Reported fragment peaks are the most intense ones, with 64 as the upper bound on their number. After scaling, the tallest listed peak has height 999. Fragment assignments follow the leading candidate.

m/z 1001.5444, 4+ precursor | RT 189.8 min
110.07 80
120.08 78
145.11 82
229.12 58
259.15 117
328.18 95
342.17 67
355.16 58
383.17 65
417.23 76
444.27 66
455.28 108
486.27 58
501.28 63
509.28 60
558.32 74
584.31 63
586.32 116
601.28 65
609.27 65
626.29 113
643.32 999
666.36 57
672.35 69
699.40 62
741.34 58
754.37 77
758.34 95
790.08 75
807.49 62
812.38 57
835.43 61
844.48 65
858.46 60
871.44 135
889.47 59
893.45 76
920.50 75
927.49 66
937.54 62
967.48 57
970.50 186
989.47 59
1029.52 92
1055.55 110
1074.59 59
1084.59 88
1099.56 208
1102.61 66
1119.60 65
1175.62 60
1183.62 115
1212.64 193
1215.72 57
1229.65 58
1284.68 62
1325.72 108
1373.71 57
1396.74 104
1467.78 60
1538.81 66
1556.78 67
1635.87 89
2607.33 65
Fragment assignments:
y3 417.23
y5 643.32
y6 758.34
y7 871.44
y8 970.50
y9 1099.56
y10 1212.64
y11 1325.72
y12 1396.74
y13 1467.78
y14 1538.81
y15 1635.87
y32+++ 1183.62
b1 259.15
b3 455.28
b4 586.32
b5 699.40
b7 927.49
b10 1284.68
b20+++ 790.08
b23 2607.33
b24+++ 893.45
y5-NH3 626.29
b20-H2O++ 1175.62
a4 558.32
int LD 229.12
int PEQ 355.16
Imm-H 110.07
Imm-F 120.08
cleaved tag 145.11
Proposed peptide: [iTRAQ4plex]-NPVMLLDEIDK[iTRAQ4plex]LGAGGFHGDPAAALLEVLDPEQNR - 90%
Explained intensity: 63% | Cleavages seen: 18 of 34 | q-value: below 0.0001 | Protein match: Lon protease (lon-2, B7J6T4) | Position in protein: 427-461 | Taxon: Acidithiobacillus ferrooxidans | Order not shown by the fragments: P2-V3, L6-D7, E8-D10, K11-D20, P31-E32, Q33-R35

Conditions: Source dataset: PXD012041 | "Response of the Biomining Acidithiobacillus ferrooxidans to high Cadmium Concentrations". Sampled organism(s): Acidithiobacillus ferrooxidans ATCC 53993. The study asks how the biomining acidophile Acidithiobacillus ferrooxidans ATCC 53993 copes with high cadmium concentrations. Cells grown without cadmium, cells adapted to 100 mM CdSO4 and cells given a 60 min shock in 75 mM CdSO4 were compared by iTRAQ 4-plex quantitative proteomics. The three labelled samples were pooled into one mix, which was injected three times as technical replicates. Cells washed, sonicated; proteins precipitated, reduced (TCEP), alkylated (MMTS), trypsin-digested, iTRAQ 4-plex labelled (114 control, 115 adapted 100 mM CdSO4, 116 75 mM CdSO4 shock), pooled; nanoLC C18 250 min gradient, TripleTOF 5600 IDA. Conditions of this sample: strain: ATCC 53993; material: cells; itraq mix: control (114), adapted to 100 mM CdSO4 (115), 60 min shock in 75 mM CdSO4 (116). Proteins were subjected to digestion with trypsin. Instrument = TripleTOF 5600.